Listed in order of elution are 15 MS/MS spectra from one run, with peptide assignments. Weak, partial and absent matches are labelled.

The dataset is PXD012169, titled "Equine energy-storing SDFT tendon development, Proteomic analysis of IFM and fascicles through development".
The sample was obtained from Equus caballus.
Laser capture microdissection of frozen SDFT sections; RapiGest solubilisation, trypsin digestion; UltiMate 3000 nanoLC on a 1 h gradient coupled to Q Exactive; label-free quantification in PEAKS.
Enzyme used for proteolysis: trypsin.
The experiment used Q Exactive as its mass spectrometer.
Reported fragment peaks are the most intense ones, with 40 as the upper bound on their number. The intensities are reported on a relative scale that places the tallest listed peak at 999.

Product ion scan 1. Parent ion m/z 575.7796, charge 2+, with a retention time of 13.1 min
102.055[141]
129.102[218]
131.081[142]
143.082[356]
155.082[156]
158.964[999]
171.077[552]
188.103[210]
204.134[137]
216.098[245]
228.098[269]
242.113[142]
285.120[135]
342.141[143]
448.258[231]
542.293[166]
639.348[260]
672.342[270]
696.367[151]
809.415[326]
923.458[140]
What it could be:
* GGP[+15.9949]GGP[+15.9949]GPP[+15.9949]GPAGK (prob. 0.65)
* something else (prob. 0.35)
Neutral mass: 1149.545 Da
Peak labels:
102.055[141] "?"
129.102[218] "y1-H2O"
131.081[142] "?"
143.082[356] "?"
155.082[156] "?"
158.964[999] "?"
171.077[552] "?"
188.103[210] "?"
204.134[137] "y2"
216.098[245] "?"
228.098[269] "b3"
242.113[142] "?"
285.120[135] "b4"
342.141[143] "b5"
448.258[231] "?"
542.293[166] "y6"
639.348[260] "y7"
672.342[270] "?"
696.367[151] "y8"
809.415[326] "y9"
923.458[140] "y11"

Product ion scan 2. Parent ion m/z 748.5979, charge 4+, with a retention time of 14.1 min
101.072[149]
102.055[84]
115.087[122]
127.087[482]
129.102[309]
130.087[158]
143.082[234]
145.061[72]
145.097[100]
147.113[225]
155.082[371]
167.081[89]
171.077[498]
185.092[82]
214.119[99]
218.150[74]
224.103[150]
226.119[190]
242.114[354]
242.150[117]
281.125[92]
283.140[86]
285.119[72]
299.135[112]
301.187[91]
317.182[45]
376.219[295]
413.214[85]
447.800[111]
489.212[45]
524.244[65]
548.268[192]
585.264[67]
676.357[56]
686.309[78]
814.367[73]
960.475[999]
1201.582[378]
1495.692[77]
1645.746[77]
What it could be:
* GPSGPQGP[+15.9949]SGPP[+15.9949]GP[+15.9949]KGNSGEP[+15.9949]GAP[+15.9949]GNKGDTGAK (prob. 0.10)
* GPSGPQGPSGP[+15.9949]P[+15.9949]GP[+15.9949]KGNSGEP[+15.9949]GAP[+15.9949]GNKGDTGAK (prob. 0.10)
* GPSGPQGP[+15.9949]SGP[+15.9949]P[+15.9949]GPKGNSGEP[+15.9949]GAP[+15.9949]GNKGDTGAK (prob. 0.10)
* something else (prob. 0.70)
Localization is not certain.
Neutral mass: 2990.362 Da
Peak labels (top candidate):
101.072[149] "Q immonium"
102.055[84] "E immonium"
115.087[122] "?"
127.087[482] "a2"
129.102[309] "y1-H2O"
130.087[158] "y1-NH3"
143.082[234] "internal GP[+15.9949]-CO"
145.061[72] "internal SG"
145.097[100] "?"
147.113[225] "y1"
155.082[371] "b2"
167.081[89] "internal PS-H2O"
171.077[498] "internal GP[+15.9949]"
185.092[82] "internal PS"
214.119[99] "a3"
218.150[74] "y2"
224.103[150] "b3-H2O"
226.119[190] "internal PQ"
242.114[354] "b3"
242.150[117] "internal P[+15.9949]K"
281.125[92] "b4-H2O"
283.140[86] "internal GPQ"
285.119[72] "internal P[+15.9949]GN"
299.135[112] "b4"
301.187[91] "?"
317.182[45] "?"
376.219[295] "y4"
413.214[85] "internal P[+15.9949]KGN"
447.800[111] "?"
489.212[45] "?"
524.244[65] "b6"
548.268[192] "y6"
585.264[67] "internal P[+15.9949]GNKGD"
676.357[56] "y7"
686.309[78] "?"
814.367[73] "y18-H2O++"
960.475[999] "y10"
1201.582[378] "y13"
1495.692[77] "?"
1645.746[77] "y18"

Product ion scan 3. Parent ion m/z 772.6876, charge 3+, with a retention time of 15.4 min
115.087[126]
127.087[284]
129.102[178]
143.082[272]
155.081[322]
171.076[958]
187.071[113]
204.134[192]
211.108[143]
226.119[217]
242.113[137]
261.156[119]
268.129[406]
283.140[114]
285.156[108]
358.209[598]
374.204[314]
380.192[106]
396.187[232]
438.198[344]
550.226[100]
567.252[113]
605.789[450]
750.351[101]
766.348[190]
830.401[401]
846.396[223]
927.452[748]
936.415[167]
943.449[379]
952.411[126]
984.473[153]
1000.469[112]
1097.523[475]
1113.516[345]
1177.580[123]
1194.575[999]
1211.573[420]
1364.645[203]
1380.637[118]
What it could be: unassigned
Neutral mass: 2315.041 Da

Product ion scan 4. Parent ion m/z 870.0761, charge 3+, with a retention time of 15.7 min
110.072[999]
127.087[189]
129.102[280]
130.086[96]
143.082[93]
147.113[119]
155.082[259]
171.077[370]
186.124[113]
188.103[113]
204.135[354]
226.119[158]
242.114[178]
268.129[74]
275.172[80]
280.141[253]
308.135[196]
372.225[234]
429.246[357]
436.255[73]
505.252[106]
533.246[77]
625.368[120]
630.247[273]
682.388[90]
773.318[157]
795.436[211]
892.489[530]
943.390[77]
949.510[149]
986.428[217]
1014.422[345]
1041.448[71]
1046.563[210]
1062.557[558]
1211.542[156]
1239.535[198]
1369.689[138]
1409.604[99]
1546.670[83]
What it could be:
* GDRGENGSP[+15.9949]GAPGAP[+15.9949]GHP[+15.9949]GPP[+15.9949]GPVGPAGK (prob. 0.70)
* something else (prob. 0.30)
Neutral mass: 2607.206 Da
Peak labels:
110.072[999] "H immonium"
127.087[189] "internal PG-CO"
129.102[280] "y1-H2O"
130.086[96] "y1-NH3"
143.082[93] "internal P[+15.9949]G-CO"
147.113[119] "y1"
155.082[259] "internal PG"
171.077[370] "internal P[+15.9949]G"
186.124[113] "y2-H2O"
188.103[113] "?"
204.135[354] "y2"
226.119[158] "internal GAP"
242.114[178] "internal P[+15.9949]GA"
268.129[74] "internal P[+15.9949]GP"
275.172[80] "y3"
280.141[253] "?"
308.135[196] "internal P[+15.9949]GH"
372.225[234] "y4"
429.246[357] "y5"
436.255[73] "?"
505.252[106] "?"
533.246[77] "internal PGAP[+15.9949]GH"
625.368[120] "y7"
630.247[273] "?"
682.388[90] "y8"
773.318[157] "b8"
795.436[211] "y9"
892.489[530] "y10"
943.390[77] "b10"
949.510[149] "y11"
986.428[217] "a11"
1014.422[345] "b11"
1041.448[71] "?"
1046.563[210] "?"
1062.557[558] "y12"
1211.542[156] "a14"
1239.535[198] "b14"
1369.689[138] "y15"
1409.604[99] "b16"
1546.670[83] "b17"

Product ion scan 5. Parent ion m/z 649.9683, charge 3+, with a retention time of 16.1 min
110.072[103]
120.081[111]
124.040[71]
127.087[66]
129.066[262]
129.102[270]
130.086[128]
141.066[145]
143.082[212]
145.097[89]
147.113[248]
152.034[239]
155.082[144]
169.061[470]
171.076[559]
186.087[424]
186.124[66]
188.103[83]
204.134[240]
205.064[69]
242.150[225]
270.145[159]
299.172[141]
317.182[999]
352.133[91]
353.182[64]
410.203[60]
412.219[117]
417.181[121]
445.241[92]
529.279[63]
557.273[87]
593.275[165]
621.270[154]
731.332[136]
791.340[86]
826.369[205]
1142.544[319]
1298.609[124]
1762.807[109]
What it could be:
* GQP[+15.9949]GVM[+15.9949]GFP[+15.9949]GP[+15.9949]KGNDGAP[+15.9949]GK (prob. 0.35)
* something else (prob. 0.65)
Neutral mass: 1946.883 Da
Peak labels:
110.072[103] "?"
120.081[111] "F immonium"
124.040[71] "?"
127.087[66] "?"
129.066[262] "internal GA"
129.102[270] "y1-H2O"
130.086[128] "y1-NH3"
141.066[145] "?"
143.082[212] "internal P[+15.9949]G-CO"
145.097[89] "?"
147.113[248] "y1"
152.034[239] "?"
155.082[144] "?"
169.061[470] "b2-NH3"
171.076[559] "internal P[+15.9949]G"
186.087[424] "b2"
186.124[66] "y2-H2O"
188.103[83] "?"
204.134[240] "y2"
205.064[69] "internal M[+15.9949]G"
242.150[225] "internal P[+15.9949]K"
270.145[159] "internal P[+15.9949]GV"
299.172[141] "y3-H2O"
317.182[999] "y3"
352.133[91] "internal M[+15.9949]GF"
353.182[64] "?"
410.203[60] "?"
412.219[117] "internal P[+15.9949]GP[+15.9949]K"
417.181[121] "internal P[+15.9949]GVM[+15.9949]"
445.241[92] "y5"
529.279[63] "?"
557.273[87] "?"
593.275[165] "?"
621.270[154] "internal P[+15.9949]GVM[+15.9949]GF"
731.332[136] "y8"
791.340[86] "?"
826.369[205] "?"
1142.544[319] "y12"
1298.609[124] "?"
1762.807[109] "y18"

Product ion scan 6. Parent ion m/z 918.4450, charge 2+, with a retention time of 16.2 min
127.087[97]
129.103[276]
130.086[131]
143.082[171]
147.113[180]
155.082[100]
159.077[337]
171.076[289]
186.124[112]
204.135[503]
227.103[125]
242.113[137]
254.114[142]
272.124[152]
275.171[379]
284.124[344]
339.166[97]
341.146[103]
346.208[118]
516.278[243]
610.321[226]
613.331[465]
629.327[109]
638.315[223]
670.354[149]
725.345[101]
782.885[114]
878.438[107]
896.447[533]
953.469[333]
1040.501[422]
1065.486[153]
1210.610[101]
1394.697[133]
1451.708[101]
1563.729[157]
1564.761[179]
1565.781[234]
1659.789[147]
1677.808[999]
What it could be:
* TGP[+15.9949]P[+15.9949]GPSGISGP[+15.9949]P[+15.9949]GPP[+15.9949]GAAGK (prob. 0.70)
* something else (prob. 0.30)
Neutral mass: 1834.875 Da
Peak labels:
127.087[97] "internal GP-CO"
129.103[276] "y1-H2O"
130.086[131] "y1-NH3"
143.082[171] "internal AA"
147.113[180] "y1"
155.082[100] "internal GP"
159.077[337] "b2"
171.076[289] "internal GP[+15.9949]"
186.124[112] "y2-H2O"
204.135[503] "y2"
227.103[125] "internal P[+15.9949]P[+15.9949]"
242.113[137] "internal GPS"
254.114[142] "b3-H2O"
272.124[152] "b3"
275.171[379] "y3"
284.124[344] "internal GP[+15.9949]P[+15.9949]"
339.166[97] "internal PP[+15.9949]GA"
341.146[103] "internal GP[+15.9949]P[+15.9949]G"
346.208[118] "y4"
516.278[243] "y6"
610.321[226] "?"
613.331[465] "y7"
629.327[109] "?"
638.315[223] "?"
670.354[149] "y8"
725.345[101] "?"
782.885[114] "y18++"
878.438[107] "?"
896.447[533] "y10"
953.469[333] "y11"
1040.501[422] "y12"
1065.486[153] "?"
1210.610[101] "y14"
1394.697[133] "y16"
1451.708[101] "y17"
1563.729[157] "?"
1564.761[179] "y18"
1565.781[234] "?"
1659.789[147] "y19-H2O"
1677.808[999] "y19"

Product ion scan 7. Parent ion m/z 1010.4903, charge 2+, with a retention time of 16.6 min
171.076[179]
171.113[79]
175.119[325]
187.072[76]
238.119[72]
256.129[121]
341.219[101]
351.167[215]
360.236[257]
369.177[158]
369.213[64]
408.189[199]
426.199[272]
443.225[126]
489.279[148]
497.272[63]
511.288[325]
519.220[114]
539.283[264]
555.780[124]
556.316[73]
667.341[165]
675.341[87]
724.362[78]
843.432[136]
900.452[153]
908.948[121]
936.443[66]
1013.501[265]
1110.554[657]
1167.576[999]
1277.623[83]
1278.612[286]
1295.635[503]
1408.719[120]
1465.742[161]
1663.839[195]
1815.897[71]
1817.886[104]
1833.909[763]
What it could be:
* GEP[+15.9949]GPTGIQGPP[+15.9949]GPAGEEGKR (prob. 0.70)
* something else (prob. 0.30)
Neutral mass: 2018.966 Da
Peak labels:
171.076[179] "internal P[+15.9949]G"
171.113[79] "internal GI"
175.119[325] "y1"
187.072[76] "b2"
238.119[72] "internal GPT-H2O"
256.129[121] "internal GPT"
341.219[101] "?"
351.167[215] "?"
360.236[257] "y3"
369.177[158] "internal P[+15.9949]GPT"
369.213[64] "internal PTGI"
408.189[199] "?"
426.199[272] "internal P[+15.9949]GPTG"
443.225[126] "?"
489.279[148] "y4"
497.272[63] "internal PTGIQ"
511.288[325] "?"
519.220[114] "?"
539.283[264] "internal P[+15.9949]GPTGI"
555.780[124] "y11++"
556.316[73] "?"
667.341[165] "?"
675.341[87] "y6"
724.362[78] "y15-H2O++"
843.432[136] "y8"
900.452[153] "y9"
908.948[121] "y19-NH3++"
936.443[66] "?"
1013.501[265] "y10"
1110.554[657] "y11"
1167.576[999] "y12"
1277.623[83] "y13-H2O"
1278.612[286] "y13-NH3"
1295.635[503] "y13"
1408.719[120] "y14"
1465.742[161] "y15"
1663.839[195] "y17"
1815.897[71] "y19-H2O"
1817.886[104] "?"
1833.909[763] "y19"

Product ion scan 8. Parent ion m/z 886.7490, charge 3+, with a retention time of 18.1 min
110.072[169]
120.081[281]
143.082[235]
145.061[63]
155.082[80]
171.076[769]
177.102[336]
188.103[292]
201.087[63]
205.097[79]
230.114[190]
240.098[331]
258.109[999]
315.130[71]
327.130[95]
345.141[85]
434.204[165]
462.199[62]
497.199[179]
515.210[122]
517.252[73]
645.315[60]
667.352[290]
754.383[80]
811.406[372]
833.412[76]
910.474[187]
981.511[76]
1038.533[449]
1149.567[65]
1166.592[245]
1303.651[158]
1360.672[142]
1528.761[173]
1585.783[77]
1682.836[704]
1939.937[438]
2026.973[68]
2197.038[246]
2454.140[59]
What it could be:
* GFP[+15.9949]GSP[+15.9949]GSP[+15.9949]GSPGPAGHQGAVGSP[+15.9949]GPAGPR (prob. 0.55)
* GFP[+15.9949]GSP[+15.9949]GSPGSP[+15.9949]GPAGHQGAVGSP[+15.9949]GPAGPR (prob. 0.05)
* something else (prob. 0.40)
Localization is not certain.
Neutral mass: 2657.225 Da
Peak labels (top candidate):
110.072[169] "H immonium"
120.081[281] "F immonium"
143.082[235] "internal P[+15.9949]G-CO"
145.061[63] "internal GS"
155.082[80] "internal PG"
171.076[769] "internal P[+15.9949]G"
177.102[336] "a2"
188.103[292] "?"
201.087[63] "internal SP[+15.9949]"
205.097[79] "b2"
230.114[190] "?"
240.098[331] "internal P[+15.9949]GS-H2O"
258.109[999] "internal P[+15.9949]GS"
315.130[71] "internal GSP[+15.9949]G"
327.130[95] "?"
345.141[85] "internal SP[+15.9949]GS"
434.204[165] "a5"
462.199[62] "b5"
497.199[179] "?"
515.210[122] "internal P[+15.9949]GSP[+15.9949]GS"
517.252[73] "internal PGPAGH"
645.315[60] "?"
667.352[290] "y7"
754.383[80] "y8"
811.406[372] "y9"
833.412[76] "y19-NH3++"
910.474[187] "y10"
981.511[76] "y11"
1038.533[449] "y12"
1149.567[65] "y13-NH3"
1166.592[245] "y13"
1303.651[158] "y14"
1360.672[142] "y15"
1528.761[173] "y17"
1585.783[77] "y18"
1682.836[704] "y19"
1939.937[438] "y22"
2026.973[68] "y23"
2197.038[246] "y25"
2454.140[59] "y28"

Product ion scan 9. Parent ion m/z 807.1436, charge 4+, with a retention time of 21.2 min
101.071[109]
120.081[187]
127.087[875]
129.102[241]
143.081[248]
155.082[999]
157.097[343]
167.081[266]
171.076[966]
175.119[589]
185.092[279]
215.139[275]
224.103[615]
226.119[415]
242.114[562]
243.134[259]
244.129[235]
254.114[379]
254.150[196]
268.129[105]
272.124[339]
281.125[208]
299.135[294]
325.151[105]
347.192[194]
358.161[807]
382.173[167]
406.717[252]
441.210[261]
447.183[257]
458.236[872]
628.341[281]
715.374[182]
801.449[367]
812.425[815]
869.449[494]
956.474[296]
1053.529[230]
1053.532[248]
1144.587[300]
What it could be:
* GPSGPP[+15.9949]GPDGNKGEP[+15.9949]GVLGAP[+15.9949]GTAGPSGPSGLPGER (prob. 0.30)
* something else (prob. 0.70)
Neutral mass: 3224.545 Da
Peak labels:
101.071[109] "?"
120.081[187] "?"
127.087[875] "a2"
129.102[241] "internal GV-CO"
143.081[248] "internal P[+15.9949]G-CO"
155.082[999] "b2"
157.097[343] "internal GV"
167.081[266] "internal PS-H2O"
171.076[966] "internal P[+15.9949]G"
175.119[589] "y1"
185.092[279] "internal PS"
215.139[275] "?"
224.103[615] "b3-H2O"
226.119[415] "internal AGP"
242.114[562] "b3"
243.134[259] "?"
244.129[235] "?"
254.114[379] "internal P[+15.9949]GT-H2O"
254.150[196] "?"
268.129[105] "internal GPP[+15.9949]"
272.124[339] "internal P[+15.9949]GT"
281.125[208] "b4-H2O"
299.135[294] "b4"
325.151[105] "internal GPP[+15.9949]G"
347.192[194] "?"
358.161[807] "?"
382.173[167] "?"
406.717[252] "y8++"
441.210[261] "y4-NH3"
447.183[257] "?"
458.236[872] "y4"
628.341[281] "y6"
715.374[182] "y7"
801.449[367] "?"
812.425[815] "y8"
869.449[494] "y9"
956.474[296] "y10"
1053.529[230] "?"
1053.532[248] "y11"
1144.587[300] "?"

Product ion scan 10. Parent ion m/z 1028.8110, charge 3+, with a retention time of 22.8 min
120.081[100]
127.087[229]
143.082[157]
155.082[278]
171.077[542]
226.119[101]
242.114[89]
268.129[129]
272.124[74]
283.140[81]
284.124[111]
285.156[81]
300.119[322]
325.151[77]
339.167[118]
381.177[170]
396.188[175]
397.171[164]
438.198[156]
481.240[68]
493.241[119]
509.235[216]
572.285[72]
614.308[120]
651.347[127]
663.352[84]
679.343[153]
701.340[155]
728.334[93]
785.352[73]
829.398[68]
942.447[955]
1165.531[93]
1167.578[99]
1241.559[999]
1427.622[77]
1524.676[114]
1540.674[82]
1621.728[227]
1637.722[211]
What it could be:
* GLP[+15.9949]GPP[+15.9949]GAP[+15.9949]GPQGFQGPPGEP[+15.9949]GEP[+15.9949]GASGPMGPR (prob. 0.20)
* GLP[+15.9949]GPP[+15.9949]GAPGPQGFQGPP[+15.9949]GEP[+15.9949]GEP[+15.9949]GASGPMGPR (prob. 0.15)
* something else (prob. 0.65)
Localization is not certain.
Neutral mass: 3083.411 Da
Peak labels (top candidate):
120.081[100] "F immonium"
127.087[229] "internal GP-CO"
143.082[157] "internal P[+15.9949]G-CO"
155.082[278] "internal GP"
171.077[542] "internal P[+15.9949]G"
226.119[101] "internal PQ"
242.114[89] "internal P[+15.9949]GA"
268.129[129] "internal P[+15.9949]GP"
272.124[74] "?"
283.140[81] "internal GPQ"
284.124[111] "internal PGE"
285.156[81] "?"
300.119[322] "internal GEP[+15.9949]"
325.151[77] "internal GPP[+15.9949]G"
339.167[118] "internal PP[+15.9949]GA"
381.177[170] "internal P[+15.9949]GPP[+15.9949]"
396.188[175] "internal P[+15.9949]GPQ"
397.171[164] "internal PGEP[+15.9949]"
438.198[156] "internal P[+15.9949]GPP[+15.9949]G"
481.240[68] "?"
493.241[119] "?"
509.235[216] "internal P[+15.9949]GPP[+15.9949]GA"
572.285[72] "?"
614.308[120] "y6"
651.347[127] "a8"
663.352[84] "?"
679.343[153] "b8"
701.340[155] "y7"
728.334[93] "?"
785.352[73] "?"
829.398[68] "y9"
942.447[955] "y10"
1165.531[93] "?"
1167.578[99] "?"
1241.559[999] "y13"
1427.622[77] "y15"
1524.676[114] "y16"
1540.674[82] "?"
1621.728[227] "y17"
1637.722[211] "?"

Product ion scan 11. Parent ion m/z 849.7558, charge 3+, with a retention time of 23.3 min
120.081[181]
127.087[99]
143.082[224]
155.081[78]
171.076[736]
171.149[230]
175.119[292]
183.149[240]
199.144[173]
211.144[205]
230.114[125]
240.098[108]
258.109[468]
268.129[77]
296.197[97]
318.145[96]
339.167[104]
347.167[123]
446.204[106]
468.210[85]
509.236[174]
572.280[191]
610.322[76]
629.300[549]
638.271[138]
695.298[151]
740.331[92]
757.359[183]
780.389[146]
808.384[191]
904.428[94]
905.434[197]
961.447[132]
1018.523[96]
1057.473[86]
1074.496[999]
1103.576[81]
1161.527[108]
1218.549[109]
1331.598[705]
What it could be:
* VVPLP[+15.9949]GPP[+15.9949]GAEGLP[+15.9949]GSP[+15.9949]GFQGPQGDR (prob. 0.65)
* something else (prob. 0.35)
Neutral mass: 2546.246 Da
Peak labels:
120.081[181] "F immonium"
127.087[99] "internal GP-CO"
143.082[224] "internal P[+15.9949]G-CO"
155.081[78] "internal GP"
171.076[736] "internal P[+15.9949]G"
171.149[230] "a2"
175.119[292] "y1"
183.149[240] "internal PL-CO"
199.144[173] "b2"
211.144[205] "internal PL"
230.114[125] "?"
240.098[108] "internal GAE-H2O"
258.109[468] "internal GAE"
268.129[77] "internal P[+15.9949]GP"
296.197[97] "b3"
318.145[96] "internal P[+15.9949]GF"
339.167[104] "internal PP[+15.9949]GA"
347.167[123] "y3"
446.204[106] "internal P[+15.9949]GFQ"
468.210[85] "internal PP[+15.9949]GAE"
509.236[174] "internal P[+15.9949]GPP[+15.9949]GA"
572.280[191] "y5"
610.322[76] "?"
629.300[549] "y6"
638.271[138] "?"
695.298[151] "?"
740.331[92] "y7-NH3"
757.359[183] "y7"
780.389[146] "?"
808.384[191] "?"
904.428[94] "y8"
905.434[197] "?"
961.447[132] "y9"
1018.523[96] "?"
1057.473[86] "y10-NH3"
1074.496[999] "y10"
1103.576[81] "b12"
1161.527[108] "y11"
1218.549[109] "y12"
1331.598[705] "y13"

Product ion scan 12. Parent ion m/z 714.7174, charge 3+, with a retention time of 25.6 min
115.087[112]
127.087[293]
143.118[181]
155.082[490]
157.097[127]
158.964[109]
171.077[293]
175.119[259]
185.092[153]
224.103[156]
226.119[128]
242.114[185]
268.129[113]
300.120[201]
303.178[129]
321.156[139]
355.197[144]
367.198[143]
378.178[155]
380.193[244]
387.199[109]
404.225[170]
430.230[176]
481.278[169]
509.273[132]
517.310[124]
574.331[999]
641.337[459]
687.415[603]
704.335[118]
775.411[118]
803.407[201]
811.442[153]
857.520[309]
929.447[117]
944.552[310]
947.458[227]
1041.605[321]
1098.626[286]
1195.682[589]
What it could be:
* GSPGPQGPP[+15.9949]GVPGPSGLIGITGAR (prob. 0.55)
* GSP[+15.9949]GPQGPPGVPGPSGLIGITGAR (prob. 0.10)
* something else (prob. 0.35)
Localization is not certain.
Neutral mass: 2141.130 Da
Peak labels (top candidate):
115.087[112] "?"
127.087[293] "internal PG-CO"
143.118[181] "?"
155.082[490] "internal PG"
157.097[127] "internal GV"
158.964[109] "?"
171.077[293] "internal P[+15.9949]G"
175.119[259] "y1"
185.092[153] "internal SP"
224.103[156] "b3-H2O"
226.119[128] "internal PQ"
242.114[185] "b3"
268.129[113] "internal GPP[+15.9949]"
300.120[201] "?"
303.178[129] "y3"
321.156[139] "?"
355.197[144] "internal PSGL"
367.198[143] "internal PP[+15.9949]GV"
378.178[155] "b5-H2O"
380.193[244] "internal PGPQ"
387.199[109] "y4-NH3"
404.225[170] "y4"
430.230[176] "?"
481.278[169] "?"
509.273[132] "internal PGPSGL"
517.310[124] "y5"
574.331[999] "y6"
641.337[459] "?"
687.415[603] "y7"
704.335[118] "?"
775.411[118] "?"
803.407[201] "?"
811.442[153] "?"
857.520[309] "y9"
929.447[117] "b11-H2O"
944.552[310] "y10"
947.458[227] "b11"
1041.605[321] "y11"
1098.626[286] "y12"
1195.682[589] "y13"

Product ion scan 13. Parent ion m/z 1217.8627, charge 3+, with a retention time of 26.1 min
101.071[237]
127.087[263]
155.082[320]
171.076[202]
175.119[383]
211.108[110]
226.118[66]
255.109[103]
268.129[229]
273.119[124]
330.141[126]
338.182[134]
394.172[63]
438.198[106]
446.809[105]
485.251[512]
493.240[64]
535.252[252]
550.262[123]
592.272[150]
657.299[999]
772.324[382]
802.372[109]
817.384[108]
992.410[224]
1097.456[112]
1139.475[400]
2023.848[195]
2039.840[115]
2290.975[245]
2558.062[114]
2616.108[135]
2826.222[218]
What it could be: not identified
Neutral mass: 3650.566 Da

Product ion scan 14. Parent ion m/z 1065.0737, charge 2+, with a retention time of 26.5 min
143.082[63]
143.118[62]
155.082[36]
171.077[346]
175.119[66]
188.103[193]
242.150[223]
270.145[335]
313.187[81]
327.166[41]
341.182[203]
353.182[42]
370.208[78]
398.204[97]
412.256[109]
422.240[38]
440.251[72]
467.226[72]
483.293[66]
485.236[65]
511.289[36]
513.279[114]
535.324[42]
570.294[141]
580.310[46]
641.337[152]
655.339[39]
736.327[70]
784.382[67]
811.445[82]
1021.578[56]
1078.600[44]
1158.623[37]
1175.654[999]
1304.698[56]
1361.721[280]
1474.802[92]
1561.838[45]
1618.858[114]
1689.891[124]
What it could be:
* GLP[+15.9949]GVAGSLGEPGPLGIAGPP[+15.9949]GAR (prob. 0.65)
* something else (prob. 0.35)
Neutral mass: 2128.133 Da
Peak labels:
143.082[63] "internal P[+15.9949]G-CO"
143.118[62] "a2"
155.082[36] "internal PG"
171.077[346] "internal P[+15.9949]G"
175.119[66] "y1"
188.103[193] "?"
242.150[223] "internal GIA"
270.145[335] "internal P[+15.9949]GV"
313.187[81] "a4"
327.166[41] "?"
341.182[203] "b4"
353.182[42] "?"
370.208[78] "?"
398.204[97] "internal P[+15.9949]GVAG"
412.256[109] "a5"
422.240[38] "b5-H2O"
440.251[72] "b5"
467.226[72] "?"
483.293[66] "a6"
485.236[65] "internal P[+15.9949]GVAGS"
511.289[36] "b6"
513.279[114] "y5"
535.324[42] "internal PGPLGI"
570.294[141] "y6"
580.310[46] "?"
641.337[152] "y7"
655.339[39] "b8"
736.327[70] "?"
784.382[67] "?"
811.445[82] "y9"
1021.578[56] "y11"
1078.600[44] "y12"
1158.623[37] "y13-NH3"
1175.654[999] "y13"
1304.698[56] "y14"
1361.721[280] "y15"
1474.802[92] "y16"
1561.838[45] "y17"
1618.858[114] "y18"
1689.891[124] "y19"

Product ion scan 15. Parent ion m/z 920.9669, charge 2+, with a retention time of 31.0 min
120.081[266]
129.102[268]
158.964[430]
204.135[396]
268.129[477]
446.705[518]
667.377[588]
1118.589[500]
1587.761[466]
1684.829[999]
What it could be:
* VGPP[+15.9949]GPSGNAGPP[+15.9949]GPP[+15.9949]GPVGK (prob. 0.25)
* something else (prob. 0.75)
Neutral mass: 1839.919 Da
Peak labels:
120.081[266] "?"
129.102[268] "a2"
158.964[430] "?"
204.135[396] "y2"
268.129[477] "internal GPP[+15.9949]"
446.705[518] "?"
667.377[588] "y7"
1118.589[500] "?"
1587.761[466] "y18"
1684.829[999] "y19"